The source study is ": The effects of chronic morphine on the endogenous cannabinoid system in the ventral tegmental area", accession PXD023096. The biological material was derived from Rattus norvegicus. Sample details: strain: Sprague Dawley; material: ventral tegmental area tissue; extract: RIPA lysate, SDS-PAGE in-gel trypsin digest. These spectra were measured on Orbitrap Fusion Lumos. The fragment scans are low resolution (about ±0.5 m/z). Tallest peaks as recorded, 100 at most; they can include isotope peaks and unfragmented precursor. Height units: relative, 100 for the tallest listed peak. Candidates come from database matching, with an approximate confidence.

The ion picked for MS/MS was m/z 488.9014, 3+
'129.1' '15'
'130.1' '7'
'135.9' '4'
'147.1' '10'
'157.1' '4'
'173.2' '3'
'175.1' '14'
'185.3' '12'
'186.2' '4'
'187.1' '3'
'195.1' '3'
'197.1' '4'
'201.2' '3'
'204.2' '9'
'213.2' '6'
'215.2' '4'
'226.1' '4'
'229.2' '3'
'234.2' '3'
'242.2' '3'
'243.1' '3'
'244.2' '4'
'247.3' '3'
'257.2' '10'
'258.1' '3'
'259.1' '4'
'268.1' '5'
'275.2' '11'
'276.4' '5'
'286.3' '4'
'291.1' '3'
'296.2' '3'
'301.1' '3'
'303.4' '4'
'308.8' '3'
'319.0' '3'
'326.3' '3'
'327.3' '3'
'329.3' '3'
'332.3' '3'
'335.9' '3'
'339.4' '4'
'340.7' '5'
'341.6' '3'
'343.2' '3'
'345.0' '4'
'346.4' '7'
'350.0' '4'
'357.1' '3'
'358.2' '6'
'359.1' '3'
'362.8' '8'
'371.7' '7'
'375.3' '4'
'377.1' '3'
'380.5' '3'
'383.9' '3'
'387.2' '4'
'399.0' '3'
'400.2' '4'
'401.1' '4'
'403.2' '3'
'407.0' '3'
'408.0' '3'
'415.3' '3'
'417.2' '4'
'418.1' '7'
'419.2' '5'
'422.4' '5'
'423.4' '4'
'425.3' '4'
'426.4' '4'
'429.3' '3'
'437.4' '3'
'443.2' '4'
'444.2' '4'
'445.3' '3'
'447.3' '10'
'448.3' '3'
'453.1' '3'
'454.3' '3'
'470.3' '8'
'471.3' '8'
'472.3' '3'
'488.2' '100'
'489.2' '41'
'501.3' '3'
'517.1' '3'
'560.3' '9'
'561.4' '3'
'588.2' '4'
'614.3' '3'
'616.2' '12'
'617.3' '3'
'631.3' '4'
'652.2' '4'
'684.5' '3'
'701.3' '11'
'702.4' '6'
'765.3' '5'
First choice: [-17.0265]-QM[+15.9949]KNDM[+15.9949]AALTAAGK
Est. probability: 0.99
Also possible: -
Modified residues: ammonia loss on the N-terminus, oxidation on M2 and oxidation on M6
Molecular formula: C59H101N17O22S2
Monoisotopic mass: 1463.6749 Da
Mass error: +5.1 ppm
Matched intensity: 20%
Bonds covered: 10 of 13
Protein: ATP synthase F(1) complex subunit gamma, mitochondrial (Atp5f1c, P35435)
Position in protein: 88-101
Taxon: Rattus norvegicus
Precursor neutral mass: 1463.682 Da
Peak annotations: y1-H2O 129.1, y1 147.1, y2 204.2, y3-H2O 257.2, b2 259.1, y3 275.2, b5++ 308.8, b3 387.2, b7++ 418.1, y9++ 425.3, y5 447.3, y5 iso1 448.3, b4 501.3, y6 560.3, y6 iso1 561.4, b5 616.2, b5 iso1 617.3